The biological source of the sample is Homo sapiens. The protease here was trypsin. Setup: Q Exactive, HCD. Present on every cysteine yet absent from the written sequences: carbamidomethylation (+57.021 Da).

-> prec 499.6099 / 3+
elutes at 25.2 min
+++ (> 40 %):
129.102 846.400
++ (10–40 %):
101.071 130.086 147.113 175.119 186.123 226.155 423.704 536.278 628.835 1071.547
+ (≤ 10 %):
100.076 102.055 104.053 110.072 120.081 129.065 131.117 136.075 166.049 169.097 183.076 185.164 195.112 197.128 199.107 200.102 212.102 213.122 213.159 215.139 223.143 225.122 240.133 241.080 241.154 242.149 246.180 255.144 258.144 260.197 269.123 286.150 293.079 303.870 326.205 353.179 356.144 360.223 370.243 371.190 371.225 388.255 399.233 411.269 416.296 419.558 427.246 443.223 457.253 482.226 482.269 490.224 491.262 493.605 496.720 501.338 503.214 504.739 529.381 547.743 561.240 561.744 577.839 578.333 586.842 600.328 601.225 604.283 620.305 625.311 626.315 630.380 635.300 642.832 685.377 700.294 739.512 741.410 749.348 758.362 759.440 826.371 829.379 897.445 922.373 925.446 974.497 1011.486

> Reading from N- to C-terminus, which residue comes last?
Lysine, i.e. K.

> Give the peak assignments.
a1 100.076
E immonium 102.055
M immonium 104.053
y1-H2O 129.102
y1-NH3 130.086
y1 147.113
a2 213.159
b2-H2O 223.143
b2 241.154
y2 246.180
int PEE 356.144
y3 360.223
int GKPK 411.269
y11(3+) 419.558
y7(2+) 423.704
y12(3+) 457.253
y4 491.262
p-H2O(3+) 493.605
y9(2+) 536.278
y10(2+) 600.328
int PEEMN 601.225
y5 620.305
y11(2+) 628.835
y12(2+) 685.377
int PEEMNV 700.294
y6 749.348
y7-NH3 829.379
y7 846.400
y8 974.497
y9 1071.547

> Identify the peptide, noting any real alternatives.
[+27.9949]-VLGKPKPEEMNVK 85%